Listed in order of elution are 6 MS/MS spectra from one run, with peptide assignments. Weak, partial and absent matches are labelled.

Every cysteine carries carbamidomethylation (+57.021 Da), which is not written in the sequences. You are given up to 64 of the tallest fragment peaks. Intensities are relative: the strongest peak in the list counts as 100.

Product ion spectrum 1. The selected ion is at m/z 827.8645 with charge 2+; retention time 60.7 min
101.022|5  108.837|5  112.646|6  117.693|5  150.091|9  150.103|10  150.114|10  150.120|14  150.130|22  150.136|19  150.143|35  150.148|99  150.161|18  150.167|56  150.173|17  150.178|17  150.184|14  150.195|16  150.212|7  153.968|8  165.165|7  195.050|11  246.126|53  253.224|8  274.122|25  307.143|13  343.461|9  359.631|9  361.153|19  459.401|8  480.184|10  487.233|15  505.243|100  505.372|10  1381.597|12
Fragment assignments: 505.243 [y4]; 246.126 [a2]; 274.122 [b2]; 361.153 [b3]; 487.233 [y4-H2O]; 307.143 [y2]; 1381.597 [y13]
Leading candidate: CLSSGDWSSGIPTCK (prob. 75%)
Observed mass: 1653.714 Da

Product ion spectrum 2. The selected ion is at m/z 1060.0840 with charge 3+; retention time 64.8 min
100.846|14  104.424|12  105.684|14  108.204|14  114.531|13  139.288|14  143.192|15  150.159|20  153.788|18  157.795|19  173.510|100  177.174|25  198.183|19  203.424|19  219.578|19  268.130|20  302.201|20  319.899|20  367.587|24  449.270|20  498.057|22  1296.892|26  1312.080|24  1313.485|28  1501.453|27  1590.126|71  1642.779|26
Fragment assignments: nothing assigned
Leading candidate: unknown
Observed mass: 3177.230 Da

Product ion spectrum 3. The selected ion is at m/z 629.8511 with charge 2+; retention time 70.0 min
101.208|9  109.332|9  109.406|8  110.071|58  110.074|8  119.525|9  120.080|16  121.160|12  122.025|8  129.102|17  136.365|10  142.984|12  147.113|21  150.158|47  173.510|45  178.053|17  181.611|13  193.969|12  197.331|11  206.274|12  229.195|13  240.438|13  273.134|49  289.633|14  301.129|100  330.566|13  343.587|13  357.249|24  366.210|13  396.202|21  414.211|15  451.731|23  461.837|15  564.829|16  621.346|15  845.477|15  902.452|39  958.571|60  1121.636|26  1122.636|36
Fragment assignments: 301.129 [b2]; 958.571 [y8]; 110.071 [immonium H]; 273.134 [a2]; 902.452 [b7]; 1122.636 [y9 13C]; 1121.636 [y9]; 357.249 [y3]; 451.731 [b7 2+]; 396.202 [b3-H2O]; 147.113 [y1]; 129.102 [y1-H2O]; 120.080 [immonium F]; 414.211 [b3]; 845.477 [y7]
Leading candidate: HYLQVFNPIK (prob. 80%)
Observed mass: 1257.688 Da

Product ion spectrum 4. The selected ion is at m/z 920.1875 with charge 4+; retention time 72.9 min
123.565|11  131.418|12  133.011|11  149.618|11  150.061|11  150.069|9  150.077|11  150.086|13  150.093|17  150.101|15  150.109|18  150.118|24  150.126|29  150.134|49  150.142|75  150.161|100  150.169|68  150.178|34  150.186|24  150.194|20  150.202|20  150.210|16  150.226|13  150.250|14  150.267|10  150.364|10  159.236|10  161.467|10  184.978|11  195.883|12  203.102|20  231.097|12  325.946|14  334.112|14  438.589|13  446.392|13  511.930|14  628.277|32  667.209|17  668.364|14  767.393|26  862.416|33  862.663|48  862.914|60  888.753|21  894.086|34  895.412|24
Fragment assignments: nothing assigned
Leading candidate: no confident match
Observed mass: 3676.721 Da

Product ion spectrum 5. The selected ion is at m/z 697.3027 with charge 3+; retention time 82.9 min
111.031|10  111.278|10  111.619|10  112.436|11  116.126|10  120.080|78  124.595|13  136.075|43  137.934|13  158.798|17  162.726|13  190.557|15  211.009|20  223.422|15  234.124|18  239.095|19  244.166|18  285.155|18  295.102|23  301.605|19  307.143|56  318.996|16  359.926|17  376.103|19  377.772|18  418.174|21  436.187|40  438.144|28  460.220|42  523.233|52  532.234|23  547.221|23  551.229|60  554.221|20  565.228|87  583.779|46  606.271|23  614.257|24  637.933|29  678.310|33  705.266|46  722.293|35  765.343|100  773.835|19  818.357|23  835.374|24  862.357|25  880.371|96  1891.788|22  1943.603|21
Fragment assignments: 765.343 [y6]; 880.371 [y7]; 565.228 [y4]; 120.080 [immonium F]; 551.229 [b5]; 307.143 [y2]; 523.233 [a5]; 705.266 [b7-NH3]; 136.075 [immonium Y]; 436.187 [y3]; 722.293 [b7]; 678.310 [y5]; 438.144 [b4]; 862.357 [y7-H2O]; 835.374 [b8]; 818.357 [b8-NH3]; 547.221 [y4-H2O]; 418.174 [y3-H2O]; 285.155 [internal-LGN]
Leading candidate: YGGCLGNLNNFDSLEECK (prob. 99%)
Mass error: -0.9 ppm | Intensity explained: 60% | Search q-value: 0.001 | Protein match: Tissue factor pathway inhibitor (TFPI, A0A3Q2H0N8) | Observed mass: 2088.886 Da

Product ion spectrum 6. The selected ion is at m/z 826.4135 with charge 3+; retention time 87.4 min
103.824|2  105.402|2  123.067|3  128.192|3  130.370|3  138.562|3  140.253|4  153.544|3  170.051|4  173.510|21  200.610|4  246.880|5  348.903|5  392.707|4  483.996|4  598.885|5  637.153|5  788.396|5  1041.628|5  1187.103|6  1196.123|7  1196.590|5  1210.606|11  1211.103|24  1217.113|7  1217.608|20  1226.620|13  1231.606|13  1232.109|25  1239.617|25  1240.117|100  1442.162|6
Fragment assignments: nothing assigned
Leading candidate: no confident match
Observed mass: 2476.219 Da

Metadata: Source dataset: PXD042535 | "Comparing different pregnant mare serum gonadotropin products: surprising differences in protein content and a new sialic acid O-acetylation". Sample species: Equus caballus. The study compares the protein composition and the site-specific N-glycosylation of four commercial pregnant mare serum gonadotropin (equine chorionic gonadotropin) products by proteomics. Each product is one run, analysed for protein identification and glycopeptides. Experimental condition: material: pregnant mare serum gonadotropin product; product: company C. Proteins were cut into peptides with trypsin. MS/MS acquired on Q Exactive.